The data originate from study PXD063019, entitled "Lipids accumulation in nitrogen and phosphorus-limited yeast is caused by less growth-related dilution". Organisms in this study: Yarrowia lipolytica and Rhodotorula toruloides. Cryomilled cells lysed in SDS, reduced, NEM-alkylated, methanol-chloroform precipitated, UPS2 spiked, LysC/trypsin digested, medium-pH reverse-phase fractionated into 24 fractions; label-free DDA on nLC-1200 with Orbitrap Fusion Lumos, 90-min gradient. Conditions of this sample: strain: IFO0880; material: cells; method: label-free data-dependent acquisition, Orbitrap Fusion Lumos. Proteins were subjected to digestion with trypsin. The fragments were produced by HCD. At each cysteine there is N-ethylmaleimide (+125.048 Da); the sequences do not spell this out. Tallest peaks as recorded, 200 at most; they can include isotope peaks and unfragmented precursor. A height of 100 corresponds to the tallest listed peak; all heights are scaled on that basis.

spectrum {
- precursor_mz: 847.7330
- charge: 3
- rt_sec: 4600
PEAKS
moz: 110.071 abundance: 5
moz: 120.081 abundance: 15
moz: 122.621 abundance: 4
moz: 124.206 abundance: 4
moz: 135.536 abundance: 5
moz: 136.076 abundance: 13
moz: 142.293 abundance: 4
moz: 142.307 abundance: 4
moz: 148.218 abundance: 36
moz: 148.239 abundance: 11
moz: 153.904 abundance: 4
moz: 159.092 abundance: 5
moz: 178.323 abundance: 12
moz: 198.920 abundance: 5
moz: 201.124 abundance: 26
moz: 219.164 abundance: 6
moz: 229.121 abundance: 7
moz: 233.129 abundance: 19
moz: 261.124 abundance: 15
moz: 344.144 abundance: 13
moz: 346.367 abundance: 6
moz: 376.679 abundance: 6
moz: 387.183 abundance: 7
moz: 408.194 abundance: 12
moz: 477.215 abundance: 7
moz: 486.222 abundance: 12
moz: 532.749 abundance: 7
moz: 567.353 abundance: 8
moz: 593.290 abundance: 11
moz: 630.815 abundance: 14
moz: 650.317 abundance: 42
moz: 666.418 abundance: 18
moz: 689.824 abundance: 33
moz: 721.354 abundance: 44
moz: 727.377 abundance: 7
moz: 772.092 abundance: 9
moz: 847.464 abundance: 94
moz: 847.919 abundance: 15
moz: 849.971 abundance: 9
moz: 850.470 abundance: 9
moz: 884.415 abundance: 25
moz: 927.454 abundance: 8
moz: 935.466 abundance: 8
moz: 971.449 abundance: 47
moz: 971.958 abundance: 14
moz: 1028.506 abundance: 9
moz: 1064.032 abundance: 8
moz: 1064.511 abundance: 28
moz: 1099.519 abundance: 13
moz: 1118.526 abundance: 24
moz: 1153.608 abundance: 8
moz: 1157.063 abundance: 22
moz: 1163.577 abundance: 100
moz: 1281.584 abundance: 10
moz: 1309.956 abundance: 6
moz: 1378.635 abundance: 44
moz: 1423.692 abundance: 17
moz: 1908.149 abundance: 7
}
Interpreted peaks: y6 at 593.29 | y7 +G at 650.32 | y8 +A at 721.35 | y9 +Y at 884.42 | y10 +S at 971.45 | y11 +F at 1118.53 | y12 +Y at 1281.58 | y13 +P at 1378.64 | y13²⁺ at 689.82 | y19²⁺ at 1028.51 | y20²⁺ +A at 1064.03 | y21²⁺ +A at 1099.52 | y22²⁺ +D at 1157.06 | b2 +N[Deamidated]L at 229.12 | b3 +D at 344.14 | b5 +AA at 486.22 | b10 at 1064.51 | b10²⁺ at 532.75 | b11 +V at 1163.58 | b12²⁺ +P at 630.82 | b13 +Y at 1423.69 | y10-H2O²⁺ at 477.22 | a2 at 201.12 | int(PY-CO) at 233.13 | int(PY) at 261.12 | int(PYF) at 408.19 | imm(H) at 110.07 | imm(F) at 120.08 | imm(Y) at 136.08
Best candidate: N[Deamidated]LDAALEAHQVPYFSYAGSSNASK
Probability: 95%
Modifications: deamidation on N1; Precursor error: -1.9 ppm; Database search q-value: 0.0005; Neutral mass: 2540.177 Da; Order not shown by the fragments: N1-L2, L6-Q10, S19-K24